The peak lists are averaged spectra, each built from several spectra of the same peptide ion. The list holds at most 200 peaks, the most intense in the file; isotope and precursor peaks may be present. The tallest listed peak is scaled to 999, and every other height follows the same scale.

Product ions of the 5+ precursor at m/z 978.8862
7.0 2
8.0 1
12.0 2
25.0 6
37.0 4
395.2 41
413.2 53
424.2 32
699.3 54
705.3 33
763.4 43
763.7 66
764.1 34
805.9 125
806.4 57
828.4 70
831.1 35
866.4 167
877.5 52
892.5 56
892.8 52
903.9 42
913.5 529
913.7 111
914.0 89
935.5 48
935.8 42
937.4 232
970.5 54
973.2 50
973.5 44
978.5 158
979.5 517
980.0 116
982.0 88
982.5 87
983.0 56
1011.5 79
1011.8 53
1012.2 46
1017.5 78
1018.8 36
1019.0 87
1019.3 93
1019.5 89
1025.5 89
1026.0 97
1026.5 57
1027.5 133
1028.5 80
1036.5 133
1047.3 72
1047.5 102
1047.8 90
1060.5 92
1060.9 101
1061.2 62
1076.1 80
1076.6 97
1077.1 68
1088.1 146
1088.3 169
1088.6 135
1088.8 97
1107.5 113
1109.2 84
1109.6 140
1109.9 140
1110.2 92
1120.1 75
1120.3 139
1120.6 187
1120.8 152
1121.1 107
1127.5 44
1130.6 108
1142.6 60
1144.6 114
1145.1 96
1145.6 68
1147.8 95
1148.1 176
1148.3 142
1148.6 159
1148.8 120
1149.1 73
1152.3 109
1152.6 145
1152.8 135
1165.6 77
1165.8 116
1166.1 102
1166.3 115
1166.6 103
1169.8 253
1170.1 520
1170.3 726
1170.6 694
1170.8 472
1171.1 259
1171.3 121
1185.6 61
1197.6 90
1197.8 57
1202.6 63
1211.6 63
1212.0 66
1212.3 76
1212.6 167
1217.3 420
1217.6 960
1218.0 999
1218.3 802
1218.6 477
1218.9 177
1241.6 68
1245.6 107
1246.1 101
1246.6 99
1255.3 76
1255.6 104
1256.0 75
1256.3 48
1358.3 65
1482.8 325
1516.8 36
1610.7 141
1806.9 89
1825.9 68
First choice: N[Deamidated]VAQEYLN[Deamidated]GHIPGAVFFDIEALSDHTSPLPHMLPRPETFAVAMR, 0.90
Molecular formula: C221H333N57O65S2
Calculated mass: 4889.3945 Da
Matched intensity: 11%
Backbone bonds with an ion: 8 of 43
Protein: 3-mercaptopyruvate sulfurtransferase (sseA, P31142)
Organism: Escherichia coli
Residues the ladder does not order: N1-I11, P12-G13, A14-F16, F17-L22, S23-H25, P28-P30, H31-R44
Explained peaks:
* 828.4 = y14++
* 982.0 = y17++
* 1025.5 = y18++
* 1076.1 = y19++
* 1245.6 = y22++
* 1060.5 = y28+++
* 1166.1 = y31+++
* 1217.6 = y33+++
* 1241.6 = b11
* 973.5 = b9-H2O
* 1109.2 = b20++ or y29+++
* 1144.6 = b21++ or y20++

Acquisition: Source organism: Escherichia coli. Fragmentation method: HCD. The fragment scans are low resolution (about ±0.5 m/z).